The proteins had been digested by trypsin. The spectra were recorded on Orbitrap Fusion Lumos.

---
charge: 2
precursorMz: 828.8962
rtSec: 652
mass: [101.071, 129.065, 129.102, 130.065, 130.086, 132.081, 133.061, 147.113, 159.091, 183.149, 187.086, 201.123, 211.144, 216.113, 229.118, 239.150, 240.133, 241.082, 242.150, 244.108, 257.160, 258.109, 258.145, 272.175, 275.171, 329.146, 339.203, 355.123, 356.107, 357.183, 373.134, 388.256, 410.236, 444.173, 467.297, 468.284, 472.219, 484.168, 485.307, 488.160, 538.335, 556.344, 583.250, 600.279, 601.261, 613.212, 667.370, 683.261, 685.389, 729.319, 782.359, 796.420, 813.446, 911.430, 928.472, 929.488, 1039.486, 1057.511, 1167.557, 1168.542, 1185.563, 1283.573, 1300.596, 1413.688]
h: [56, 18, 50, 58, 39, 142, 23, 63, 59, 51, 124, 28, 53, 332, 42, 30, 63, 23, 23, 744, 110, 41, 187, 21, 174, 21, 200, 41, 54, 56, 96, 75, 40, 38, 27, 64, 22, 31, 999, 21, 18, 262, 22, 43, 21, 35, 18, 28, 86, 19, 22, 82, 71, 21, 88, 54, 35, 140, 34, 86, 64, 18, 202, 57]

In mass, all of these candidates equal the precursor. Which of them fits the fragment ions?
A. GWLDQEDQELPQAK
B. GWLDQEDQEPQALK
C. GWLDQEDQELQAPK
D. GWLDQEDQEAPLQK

The answer is D.

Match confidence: 0.99
Ions assigned:
* 101.071 = imm. Q
* 129.102 = y1-H2O+
* 130.086 = y1-NH3+
* 147.113 = y1+
* 159.091 = imm. W
* 183.149 = int PL-CO
* 201.123 = int LD-CO
* 211.144 = int PL
* 216.113 = a2+
* 229.118 = int LD
* 242.150 = int LQ
* 244.108 = b2+
* 257.160 = y2-H2O+
* 258.109 = int QE
* 258.145 = y2-NH3+
* 275.171 = y2+
* 329.146 = int QEA
* 339.203 = int PLQ
* 355.123 = int DQE-H2O
* 373.134 = int DQE
* 388.256 = y3+
* 410.236 = int APLQ
* 444.173 = int DQEA
* 467.297 = y4-H2O+
* 468.284 = y4-NH3+
* 472.219 = b4+
* 485.307 = y4+
* 488.160 = int DQED
* 556.344 = y5+
* 583.250 = b5-NH3+
* 600.279 = b5+
* 667.370 = y6-H2O+
* 685.389 = y6+
* 729.319 = b6+
* 796.420 = y7-NH3+
* 813.446 = y7+
* 928.472 = y8+
* 1057.511 = y9+
* 1167.557 = y10-H2O+
* 1168.542 = y10-NH3+
* 1185.563 = y10+
* 1283.573 = y11-NH3+
* 1300.596 = y11+
* 1413.688 = y12+